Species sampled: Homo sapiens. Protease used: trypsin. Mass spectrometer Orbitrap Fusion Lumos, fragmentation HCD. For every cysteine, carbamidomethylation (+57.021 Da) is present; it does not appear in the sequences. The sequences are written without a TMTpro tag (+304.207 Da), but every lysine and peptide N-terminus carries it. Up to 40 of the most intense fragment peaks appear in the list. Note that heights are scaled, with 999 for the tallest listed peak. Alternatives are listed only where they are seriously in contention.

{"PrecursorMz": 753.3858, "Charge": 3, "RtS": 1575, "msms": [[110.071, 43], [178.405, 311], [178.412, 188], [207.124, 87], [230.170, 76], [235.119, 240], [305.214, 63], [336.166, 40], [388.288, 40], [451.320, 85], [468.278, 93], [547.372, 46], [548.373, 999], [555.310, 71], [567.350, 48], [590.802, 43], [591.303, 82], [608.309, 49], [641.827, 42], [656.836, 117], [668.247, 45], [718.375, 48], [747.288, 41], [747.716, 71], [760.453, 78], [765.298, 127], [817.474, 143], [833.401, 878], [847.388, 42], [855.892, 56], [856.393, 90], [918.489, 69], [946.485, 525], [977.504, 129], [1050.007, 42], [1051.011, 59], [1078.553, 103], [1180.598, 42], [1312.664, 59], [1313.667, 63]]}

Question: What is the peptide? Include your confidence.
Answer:
1) YSYDIPHTCGPDPK 0.99

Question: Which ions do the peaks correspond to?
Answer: 451.320 y1, 548.373 y2, 760.453 y4, 817.474 y5, 977.504 y6, 1078.553 y7, 608.309 y8^2+, 1312.664 y9, 656.836 y9^2+, 468.278 b1, 555.310 b2, 718.375 b3, 833.401 b4, 946.485 b5, 1180.598 b7, 590.802 b7^2+, 855.892 b12^2+, 918.489 a5, 747.716 precursor-17^3+, 207.124 internal PH-28, 235.119 internal PH, 336.166 internal PHT, 110.071 immonium H, 305.214 cleaved tag, 856.393 b12^2+ isotope, 1313.667 y9 isotope

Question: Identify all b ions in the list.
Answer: b1, b2, b3, b4, b5, b7 and b12.

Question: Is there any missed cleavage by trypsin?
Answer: No.

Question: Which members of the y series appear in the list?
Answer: y1, y2, y4, y5, y6, y7, y8 and y9.

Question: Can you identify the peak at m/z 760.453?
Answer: The signal at m/z 760.453 corresponds to y4, namely the last 4 residues (PDPK), charge 1+.